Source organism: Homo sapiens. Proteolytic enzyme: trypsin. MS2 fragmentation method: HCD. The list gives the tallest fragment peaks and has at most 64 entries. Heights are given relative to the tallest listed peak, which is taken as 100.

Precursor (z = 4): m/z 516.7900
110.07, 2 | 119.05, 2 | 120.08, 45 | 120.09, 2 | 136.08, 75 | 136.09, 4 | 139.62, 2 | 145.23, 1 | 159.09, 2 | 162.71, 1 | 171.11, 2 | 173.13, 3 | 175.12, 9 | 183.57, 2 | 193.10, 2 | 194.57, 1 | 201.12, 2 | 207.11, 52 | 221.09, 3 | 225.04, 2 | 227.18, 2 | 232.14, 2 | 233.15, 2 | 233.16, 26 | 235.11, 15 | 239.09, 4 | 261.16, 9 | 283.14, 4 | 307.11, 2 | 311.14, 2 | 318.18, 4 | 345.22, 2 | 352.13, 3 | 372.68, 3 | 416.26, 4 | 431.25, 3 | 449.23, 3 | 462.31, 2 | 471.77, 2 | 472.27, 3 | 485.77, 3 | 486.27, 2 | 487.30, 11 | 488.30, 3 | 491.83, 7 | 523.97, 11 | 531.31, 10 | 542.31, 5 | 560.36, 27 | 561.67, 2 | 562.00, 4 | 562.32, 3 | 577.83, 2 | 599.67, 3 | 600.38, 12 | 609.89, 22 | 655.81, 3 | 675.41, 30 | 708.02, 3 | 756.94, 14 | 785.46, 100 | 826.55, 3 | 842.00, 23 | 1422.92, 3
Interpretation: AYFLGYMVHRLLLAALGR [90%]
Backbone bonds with an ion: 15 of 17
Protein match: DNA-directed RNA polymerase II subunit RPB2 (POLR2B, P30876)
Protein positions: 362-379
Identified fragments: y1 (175.12), y2 (232.14), y3 (345.22), y4 (416.26), y5 (487.30), y6 (600.38), y8 (826.55), y9^2+ (491.83), y10^2+ (560.36), y11^2+ (609.89), y12^2+ (675.41), y13^2+ (756.94), y14^2+ (785.46), y14^3+ (523.97), y15^2+ (842.00), y15^3+ (561.67), b2 (235.11), a2 (207.11), int LG (171.11), int LL (227.18), int FL-28 (233.16), int FL (261.16), int YF-28 (283.14), int YF (311.14), int FLG (318.18), int GYM (352.13), Imm-H (110.07), Imm-F (120.08), Imm-Y (136.08)